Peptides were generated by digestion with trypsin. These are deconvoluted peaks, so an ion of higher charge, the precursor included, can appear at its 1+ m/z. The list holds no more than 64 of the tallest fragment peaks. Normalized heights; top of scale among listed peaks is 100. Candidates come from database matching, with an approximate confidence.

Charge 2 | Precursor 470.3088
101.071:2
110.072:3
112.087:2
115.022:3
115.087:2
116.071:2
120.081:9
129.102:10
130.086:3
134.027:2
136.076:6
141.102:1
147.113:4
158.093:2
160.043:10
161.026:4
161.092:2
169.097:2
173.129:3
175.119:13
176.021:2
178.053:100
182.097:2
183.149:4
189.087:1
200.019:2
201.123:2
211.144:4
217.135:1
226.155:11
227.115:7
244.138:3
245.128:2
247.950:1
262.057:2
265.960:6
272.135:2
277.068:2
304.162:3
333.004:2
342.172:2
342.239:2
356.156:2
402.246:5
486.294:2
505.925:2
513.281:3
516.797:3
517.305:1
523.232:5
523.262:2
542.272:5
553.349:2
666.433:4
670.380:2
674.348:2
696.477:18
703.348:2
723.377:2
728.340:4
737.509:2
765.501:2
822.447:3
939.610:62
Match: SRPVLLVR (prob. 0.40)
Annotated peaks: 939.610 [precursor], 696.477 [y6], 175.119 [y1], 227.115 [b2-NH3], 666.433 [b6], 244.138 [b2], 112.087 [Imm-R-NH3], 737.509 [a7], 158.093 [y1-NH3], 765.501 [b7], 553.349 [b5]